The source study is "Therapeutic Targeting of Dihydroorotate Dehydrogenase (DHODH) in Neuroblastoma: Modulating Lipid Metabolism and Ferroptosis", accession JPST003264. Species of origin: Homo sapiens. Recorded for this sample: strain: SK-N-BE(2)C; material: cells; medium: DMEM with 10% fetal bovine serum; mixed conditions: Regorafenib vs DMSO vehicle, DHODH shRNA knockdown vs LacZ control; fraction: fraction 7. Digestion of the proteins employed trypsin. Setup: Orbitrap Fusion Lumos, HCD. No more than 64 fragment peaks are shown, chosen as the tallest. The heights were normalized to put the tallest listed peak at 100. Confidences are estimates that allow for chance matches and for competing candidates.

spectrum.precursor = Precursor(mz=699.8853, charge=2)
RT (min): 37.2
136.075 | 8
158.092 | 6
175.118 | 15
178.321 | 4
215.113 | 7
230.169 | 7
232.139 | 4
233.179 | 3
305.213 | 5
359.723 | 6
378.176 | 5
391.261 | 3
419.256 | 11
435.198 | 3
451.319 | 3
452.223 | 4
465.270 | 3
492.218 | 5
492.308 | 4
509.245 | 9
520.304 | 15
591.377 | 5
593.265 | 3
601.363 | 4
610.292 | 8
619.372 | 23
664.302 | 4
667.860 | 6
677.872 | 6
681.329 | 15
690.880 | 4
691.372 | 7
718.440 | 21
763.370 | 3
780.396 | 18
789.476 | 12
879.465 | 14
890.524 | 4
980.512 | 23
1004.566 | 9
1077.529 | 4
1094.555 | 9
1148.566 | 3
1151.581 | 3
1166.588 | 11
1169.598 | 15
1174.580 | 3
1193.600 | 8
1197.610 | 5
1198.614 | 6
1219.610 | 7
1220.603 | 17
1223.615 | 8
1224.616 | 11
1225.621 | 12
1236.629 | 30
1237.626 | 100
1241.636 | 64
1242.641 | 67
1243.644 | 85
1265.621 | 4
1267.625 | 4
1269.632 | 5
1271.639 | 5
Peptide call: (+304.21)-NTVVATGGYGR
Confidence: 99%
PTMs: a TMTpro tag on the N-terminus | Elemental formula: C54[13C]7H100N16[15N]2O19 | Calculated monoisotopic mass: 1397.7588 Da | Mass error: -1.9 ppm | Cleavages seen: 10 of 10 | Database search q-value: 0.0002 | Protein match: Succinate dehydrogenase [ubiquinone] flavoprotein subunit, mitochondrial (SDHA, P31040) | Location: 251-261 | Organism: Homo sapiens
Peaks accounted for: 136.075 [imm(Y)], 158.092 [y1-NH3+], 175.118 [y1+], 215.113 [y2-NH3+], 232.139 [y2+], 305.213 [cleaved tag], 378.176 [y3-NH3+], 391.261 [a1+], 419.256 [b1+], 435.198 [y4-NH3+], 452.223 [y4+], 492.218 [y5-NH3+], 492.308 [a2+], 509.245 [y5+], 520.304 [b2+], 591.377 [a3+], 593.265 [y6-NH3+], 601.363 [b3-H2O+], 610.292 [y6+], 619.372 [b3+], 664.302 [y7-NH3+], 681.329 [y7+], 690.880 [precursor-H2O++], 691.372 [precursor-NH3++], 718.440 [b4+], 763.370 [y8-NH3+], 780.396 [y8+], 789.476 [b5+], 879.465 [y9+], 890.524 [b6+], 980.512 [y10+], 1004.566 [b8+]